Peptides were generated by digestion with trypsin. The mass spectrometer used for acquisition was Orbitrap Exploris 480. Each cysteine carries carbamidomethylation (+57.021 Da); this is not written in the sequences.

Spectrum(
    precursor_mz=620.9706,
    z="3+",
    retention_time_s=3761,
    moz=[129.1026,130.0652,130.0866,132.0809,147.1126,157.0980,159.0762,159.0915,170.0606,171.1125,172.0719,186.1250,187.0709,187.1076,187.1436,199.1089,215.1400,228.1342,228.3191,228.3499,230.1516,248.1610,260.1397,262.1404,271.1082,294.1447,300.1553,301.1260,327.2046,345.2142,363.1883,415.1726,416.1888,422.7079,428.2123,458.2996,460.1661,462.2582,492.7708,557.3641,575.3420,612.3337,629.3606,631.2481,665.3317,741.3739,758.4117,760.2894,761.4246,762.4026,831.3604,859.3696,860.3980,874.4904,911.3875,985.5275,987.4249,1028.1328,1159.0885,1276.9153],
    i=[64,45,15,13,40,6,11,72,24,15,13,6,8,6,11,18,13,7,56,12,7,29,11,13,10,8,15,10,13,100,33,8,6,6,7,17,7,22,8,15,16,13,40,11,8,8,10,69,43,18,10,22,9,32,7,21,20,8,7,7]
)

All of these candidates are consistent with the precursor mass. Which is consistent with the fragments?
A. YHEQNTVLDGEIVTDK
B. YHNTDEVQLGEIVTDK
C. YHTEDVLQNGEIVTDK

Answer: B

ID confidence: very strong, 99%
Fragment matches: y1 147.1126; y2 262.1404; y3 363.1883; y4 462.2582; y5 575.3420; y8 874.4904; b2 301.1260; b3 415.1726; b5 631.2481; b6 760.2894; b7 859.3696; b8 987.4249; y1-18 129.1026; y1-17 130.0866; y9-17 985.5275; y9-18^2 492.7708; a7 831.3604; int(LGE) 300.1553; int(QLGE) 428.2123; int(NTDE) 460.1661